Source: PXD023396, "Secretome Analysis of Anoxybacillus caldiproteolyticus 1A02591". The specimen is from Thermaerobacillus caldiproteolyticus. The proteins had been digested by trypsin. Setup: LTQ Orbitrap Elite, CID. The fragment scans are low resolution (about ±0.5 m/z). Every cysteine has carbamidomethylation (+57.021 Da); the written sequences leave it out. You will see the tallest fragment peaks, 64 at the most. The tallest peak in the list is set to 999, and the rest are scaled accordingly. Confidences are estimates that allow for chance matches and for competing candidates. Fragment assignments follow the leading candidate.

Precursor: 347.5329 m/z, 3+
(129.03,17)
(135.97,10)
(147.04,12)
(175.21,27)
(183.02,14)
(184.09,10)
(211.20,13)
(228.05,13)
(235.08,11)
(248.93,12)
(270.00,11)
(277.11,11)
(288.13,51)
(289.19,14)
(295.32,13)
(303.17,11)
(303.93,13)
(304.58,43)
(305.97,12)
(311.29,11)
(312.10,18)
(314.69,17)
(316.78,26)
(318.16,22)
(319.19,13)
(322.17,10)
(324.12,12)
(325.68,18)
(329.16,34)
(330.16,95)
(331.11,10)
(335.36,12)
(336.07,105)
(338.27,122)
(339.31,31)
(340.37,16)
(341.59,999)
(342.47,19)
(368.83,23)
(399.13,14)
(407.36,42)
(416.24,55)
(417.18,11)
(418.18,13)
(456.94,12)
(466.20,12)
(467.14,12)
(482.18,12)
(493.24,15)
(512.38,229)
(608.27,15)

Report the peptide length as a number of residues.
Number of residues: 9.

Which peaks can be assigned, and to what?
y1 +R = 175.21, y2 +L = 288.13, y3 +Q = 416.24, y7^2 = 407.36, b3-H2O = 338.27, precursor-H2O^3 = 341.59, y3 13C = 417.18

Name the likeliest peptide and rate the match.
{"QVKPGDQLR": 0.98}